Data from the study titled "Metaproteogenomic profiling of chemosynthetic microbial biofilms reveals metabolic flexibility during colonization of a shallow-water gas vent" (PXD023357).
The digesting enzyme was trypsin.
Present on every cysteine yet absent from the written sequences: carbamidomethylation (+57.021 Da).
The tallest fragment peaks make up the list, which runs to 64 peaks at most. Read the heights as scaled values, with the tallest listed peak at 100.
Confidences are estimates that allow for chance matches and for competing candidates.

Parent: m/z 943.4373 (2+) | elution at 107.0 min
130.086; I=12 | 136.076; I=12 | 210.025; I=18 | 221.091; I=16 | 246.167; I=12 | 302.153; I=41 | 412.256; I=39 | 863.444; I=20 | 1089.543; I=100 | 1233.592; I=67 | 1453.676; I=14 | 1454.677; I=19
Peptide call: IGMMGYGSPETTTGGN(deam)ALK (0.75) or something else (0.25)
Assigned peaks: 130.09: y1-17, 136.08: Imm-Y, 221.09: internal GY, 302.15: b3, 863.44: y9, 1089.54: y11, 1233.59: y13, 1453.68: y15, 1454.68: y15 13C